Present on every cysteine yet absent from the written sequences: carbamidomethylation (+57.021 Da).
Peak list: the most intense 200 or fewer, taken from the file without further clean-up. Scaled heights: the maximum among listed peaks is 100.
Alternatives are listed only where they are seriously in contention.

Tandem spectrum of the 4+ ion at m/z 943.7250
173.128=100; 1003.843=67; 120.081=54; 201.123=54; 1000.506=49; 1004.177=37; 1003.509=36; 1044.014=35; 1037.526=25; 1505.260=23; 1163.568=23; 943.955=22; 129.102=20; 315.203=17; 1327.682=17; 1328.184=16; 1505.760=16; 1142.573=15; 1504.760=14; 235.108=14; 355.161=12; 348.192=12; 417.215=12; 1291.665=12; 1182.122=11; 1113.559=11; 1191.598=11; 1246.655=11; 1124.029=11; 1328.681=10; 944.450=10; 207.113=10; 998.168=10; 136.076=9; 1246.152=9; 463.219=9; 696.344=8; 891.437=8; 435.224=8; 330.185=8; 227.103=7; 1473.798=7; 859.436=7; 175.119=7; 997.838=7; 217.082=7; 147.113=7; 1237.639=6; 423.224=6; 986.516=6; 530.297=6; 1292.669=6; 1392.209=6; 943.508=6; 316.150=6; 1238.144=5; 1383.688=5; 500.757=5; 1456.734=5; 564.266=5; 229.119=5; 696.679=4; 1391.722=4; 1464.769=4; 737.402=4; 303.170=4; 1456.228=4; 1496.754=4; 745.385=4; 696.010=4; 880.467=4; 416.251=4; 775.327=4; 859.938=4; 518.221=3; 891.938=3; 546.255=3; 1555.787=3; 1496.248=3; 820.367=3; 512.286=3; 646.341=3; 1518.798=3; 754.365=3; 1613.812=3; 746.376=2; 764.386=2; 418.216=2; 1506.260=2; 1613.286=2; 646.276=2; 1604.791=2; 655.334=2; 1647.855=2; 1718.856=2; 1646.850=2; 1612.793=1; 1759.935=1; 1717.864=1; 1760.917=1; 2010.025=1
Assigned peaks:
- y1+, 147.11
- y3+, 315.20
- y4+, 416.25
- y5+, 530.30
- y7+, 745.39
- y10+, 1000.51
- y10++, 500.76
- y11+, 1163.57
- y12+, 1291.67
- y12++, 646.34
- y14+, 1518.80
- y15+, 1646.85
- y16+, 1759.94
- y16++, 880.47
- y21++, 1182.12
- y22++, 1246.15
- y23++, 1327.68
- y24++, 1391.72
- y25++, 1456.23
- y26++, 1504.76
- y26+++, 1003.51
- y28++, 1612.79
- b2+, 201.12
- b3+, 348.19
- b4+, 435.22
- b7+, 764.39
- y1-H2O+, 129.10
- y5-H2O+, 512.29
- y22-NH3++, 1237.64
- y26-NH3++, 1496.25
- b3-H2O+, 330.19
- b4-H2O+, 417.22
- b7-H2O+, 746.38
- b27-H2O++, 1555.79
- a2+, 173.13
- int FS-CO, 207.11
- int DT, 217.08
- int PE, 227.10
- int LD, 229.12
- int FS, 235.11
- int SLD, 316.15
- int PEQ, 355.16
- int FSLD, 463.22
- int PEQY, 518.22
- int PEQYQE, 775.33
- Imm-F, 120.08
- Imm-Y, 136.08
- b4-H2O+ 13C, 418.22
- y26+++ 13C, 1003.84
- y26+++ 13C2, 1004.18
- y22-NH3++ 13C, 1238.14
- y22++ 13C, 1246.66
- y12+ 13C, 1292.67
- y23++ 13C, 1328.18
- y23++ 13C2, 1328.68
- y25++ 13C, 1456.73
- y26-NH3++ 13C, 1496.75
- y26++ 13C, 1505.26
- y26++ 13C2, 1505.76
- y26++ 13C3, 1506.26
- y28++ 13C, 1613.29
- y15+ 13C, 1647.86
Potential peptides:
1. SIFSLDTPEQYQEAFQKLQNIKYPSATNNTPAK | 0.99
PTMs: none
Precursor error: -2.2 ppm
Explained intensity: 75%
Taxon: Homo sapiens

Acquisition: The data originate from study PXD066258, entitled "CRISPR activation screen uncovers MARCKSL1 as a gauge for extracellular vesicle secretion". Sample organism: Homo sapiens. Cleavage enzyme: trypsin. Dissociation method: HCD.